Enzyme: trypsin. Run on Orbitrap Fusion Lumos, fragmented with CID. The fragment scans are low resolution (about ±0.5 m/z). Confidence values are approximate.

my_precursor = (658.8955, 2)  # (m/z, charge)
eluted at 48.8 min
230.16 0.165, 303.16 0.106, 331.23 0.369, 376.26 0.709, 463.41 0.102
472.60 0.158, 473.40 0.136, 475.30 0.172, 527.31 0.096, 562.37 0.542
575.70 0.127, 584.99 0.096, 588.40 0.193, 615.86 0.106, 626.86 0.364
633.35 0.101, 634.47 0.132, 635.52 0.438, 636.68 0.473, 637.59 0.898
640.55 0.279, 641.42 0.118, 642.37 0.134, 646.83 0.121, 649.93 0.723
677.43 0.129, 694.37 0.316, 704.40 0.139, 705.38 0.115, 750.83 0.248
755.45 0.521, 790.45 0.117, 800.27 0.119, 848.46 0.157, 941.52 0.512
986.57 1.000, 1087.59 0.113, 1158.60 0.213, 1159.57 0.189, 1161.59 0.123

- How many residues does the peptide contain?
  Peptide length = 8 residues.

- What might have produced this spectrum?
  #1 [TMT6plex]-TPVIDADK[TMT6plex] (0.99)

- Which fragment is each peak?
  y1 (376.26), y3 (562.37), y4 (677.43), y5 (790.45), y7 (986.57), b1 (331.23), b3 (527.31), b4 (640.55), b5 (755.45), b7 (941.52), a1 (303.16), parent-H2O 2+ (649.93), b4 isotope (641.42)

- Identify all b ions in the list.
  b1, b3, b4, b5 and b7.

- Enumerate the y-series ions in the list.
  y1, y3, y4, y5 and y7.

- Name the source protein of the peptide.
  Cytoplasmic dynein 1 heavy chain 1 (DYNC1H1, Q14204), residues 122 to 129.

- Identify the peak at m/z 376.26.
  That's y1 at m/z 376.26, in other words the last residue (K), charge 1+.